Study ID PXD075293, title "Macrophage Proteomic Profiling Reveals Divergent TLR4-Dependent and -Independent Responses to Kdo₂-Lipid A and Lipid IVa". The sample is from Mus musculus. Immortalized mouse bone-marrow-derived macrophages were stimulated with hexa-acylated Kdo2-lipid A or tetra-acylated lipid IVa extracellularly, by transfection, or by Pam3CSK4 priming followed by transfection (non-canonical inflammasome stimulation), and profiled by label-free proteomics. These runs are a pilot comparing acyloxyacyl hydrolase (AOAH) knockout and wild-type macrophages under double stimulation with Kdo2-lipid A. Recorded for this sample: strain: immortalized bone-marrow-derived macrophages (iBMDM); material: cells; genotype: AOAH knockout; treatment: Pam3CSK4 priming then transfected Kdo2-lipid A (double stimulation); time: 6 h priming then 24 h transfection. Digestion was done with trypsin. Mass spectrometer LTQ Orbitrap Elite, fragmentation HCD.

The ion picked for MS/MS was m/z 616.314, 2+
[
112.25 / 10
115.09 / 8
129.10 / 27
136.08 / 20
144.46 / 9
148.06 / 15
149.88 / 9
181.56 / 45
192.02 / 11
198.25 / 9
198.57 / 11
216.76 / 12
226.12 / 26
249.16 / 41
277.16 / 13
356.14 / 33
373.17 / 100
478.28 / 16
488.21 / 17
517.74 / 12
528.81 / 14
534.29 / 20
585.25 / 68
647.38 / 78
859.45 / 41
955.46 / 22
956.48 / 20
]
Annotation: 373.17 (y_3), 647.38 (b_5), 585.25 (y_5), 859.45 (b_7), 249.16 (a_2), 356.14 (y_3-NH3), 226.12 (internal-PQ), 955.46 (y_8), 534.29 (b_4), 136.08 (Imm-Y), 488.21 (y_4), 148.06 (y_1), 277.16 (b_2)
Rank 1: LYKELPDPQE
Chance of being right: 99%
Alternatives: none
Theoretical neutral mass: 1230.6132 Da; Cleavages seen: 6 of 9; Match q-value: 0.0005; From protein: Serotransferrin (TF, Q29443); Species: Bos taurus; Specificity: one end was not made by the enzyme